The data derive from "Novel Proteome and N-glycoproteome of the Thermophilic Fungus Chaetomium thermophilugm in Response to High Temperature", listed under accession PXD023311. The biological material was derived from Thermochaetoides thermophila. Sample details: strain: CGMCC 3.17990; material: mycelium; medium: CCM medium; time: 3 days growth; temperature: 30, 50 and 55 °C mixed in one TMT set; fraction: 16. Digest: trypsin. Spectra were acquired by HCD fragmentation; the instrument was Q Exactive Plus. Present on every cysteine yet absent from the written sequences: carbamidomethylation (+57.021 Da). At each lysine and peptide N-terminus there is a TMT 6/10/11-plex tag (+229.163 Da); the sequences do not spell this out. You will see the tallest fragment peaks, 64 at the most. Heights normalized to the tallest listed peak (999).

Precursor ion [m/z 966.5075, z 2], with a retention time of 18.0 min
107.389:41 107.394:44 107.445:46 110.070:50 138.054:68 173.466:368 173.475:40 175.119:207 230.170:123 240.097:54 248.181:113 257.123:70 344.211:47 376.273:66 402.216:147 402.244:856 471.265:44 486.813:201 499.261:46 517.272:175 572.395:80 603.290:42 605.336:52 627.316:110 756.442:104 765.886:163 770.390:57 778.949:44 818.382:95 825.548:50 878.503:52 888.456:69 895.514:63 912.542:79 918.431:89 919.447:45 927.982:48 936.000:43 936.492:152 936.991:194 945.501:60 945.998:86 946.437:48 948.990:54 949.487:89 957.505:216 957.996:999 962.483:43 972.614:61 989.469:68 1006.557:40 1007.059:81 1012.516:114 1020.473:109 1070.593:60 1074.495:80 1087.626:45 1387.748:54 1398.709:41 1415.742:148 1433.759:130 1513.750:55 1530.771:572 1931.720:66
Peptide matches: {"NLGLERPNYEN[Deamidated]LNR": "80%"}
Precursor neutral mass: 1931.000 Da
Fragment matches:
precursor-NH3++ 957.996
y3 402.244
b11 1530.771
precursor-H2O++ 957.505
y1 175.119
y4 517.272
b11++ 765.886
b10 1415.742
intact tag 230.170
y8 1020.473
b5 756.442
b6 912.542
b6-NH3 895.514
b11-NH3 1513.750
a10 1387.748
b1 344.211
y4-H2O 499.261
b10-NH3 1398.709